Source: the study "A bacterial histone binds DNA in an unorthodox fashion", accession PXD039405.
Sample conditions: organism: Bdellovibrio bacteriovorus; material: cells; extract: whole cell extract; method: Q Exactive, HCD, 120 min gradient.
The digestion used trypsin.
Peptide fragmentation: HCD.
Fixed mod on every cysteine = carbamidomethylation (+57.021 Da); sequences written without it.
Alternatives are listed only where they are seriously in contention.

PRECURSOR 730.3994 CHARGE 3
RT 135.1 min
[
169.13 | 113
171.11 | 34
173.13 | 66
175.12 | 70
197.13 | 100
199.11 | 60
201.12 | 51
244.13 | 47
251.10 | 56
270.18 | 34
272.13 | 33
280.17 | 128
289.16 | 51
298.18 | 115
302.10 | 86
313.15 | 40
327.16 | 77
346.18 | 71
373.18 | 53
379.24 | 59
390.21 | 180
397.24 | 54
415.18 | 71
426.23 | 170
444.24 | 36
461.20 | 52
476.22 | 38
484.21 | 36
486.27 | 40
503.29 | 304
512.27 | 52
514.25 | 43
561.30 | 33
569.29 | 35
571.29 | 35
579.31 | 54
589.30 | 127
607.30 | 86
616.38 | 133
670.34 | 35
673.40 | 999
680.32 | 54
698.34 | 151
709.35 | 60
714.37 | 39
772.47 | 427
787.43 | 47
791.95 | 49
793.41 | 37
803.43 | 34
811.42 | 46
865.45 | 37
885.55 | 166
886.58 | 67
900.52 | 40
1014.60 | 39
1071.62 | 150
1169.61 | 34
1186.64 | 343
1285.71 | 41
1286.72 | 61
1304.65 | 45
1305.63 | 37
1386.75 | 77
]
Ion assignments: y6 at 673.40; y7 at 772.47; y11 at 1186.64; y4 at 503.29; y3 at 390.21; y8 at 885.55; y10 at 1071.62; y5 at 616.38; internal PVT-H2O at 280.17; b6-H2O at 589.30; internal PVT at 298.18; internal VP-CO at 169.13; internal VP at 197.13; internal N[+0.9840]GE at 302.10; b6 at 607.30; y13 at 1386.75; internal N[+0.9840]GEL at 415.18; b3-H2O at 346.18; y1 at 175.12; internal SI-CO at 173.13; y12 M+1 at 1286.72; b2 at 251.10; a6 at 579.31; internal VPVT at 397.24; y3-NH3 at 373.18; internal PVTVN[+0.9840] at 512.27; y2 at 289.16; internal SI at 201.12; y15^2+ at 791.95; internal SGV at 244.13; y12 at 1285.71; y4-NH3 at 486.27; y9 at 1014.60; internal PVTVN[+0.9840]G at 569.29; y11-NH3 at 1169.61; internal LVG at 270.18; internal GI at 171.11; b8 at 803.43; y2-NH3 at 272.13
Possible peptides: {"YSISGVPVTVN[+0.9840]GELVGILTNR": "99%"}
Modified residues: deamidation on N11 | Elemental formula: C97H161N25O32 | Theoretical neutral mass: 2188.1739 Da | Intensity explained: 77% | Bonds covered: 15 of 20 | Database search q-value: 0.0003 | From protein: Inosine-5'-monophosphate dehydrogenase (guaB, Q6MLD1) | Residues: 116-136 | Organism: Bdellovibrio bacteriovorus | Order not fixed by the main ion series: Y1-S2, I3-V6, P7-V8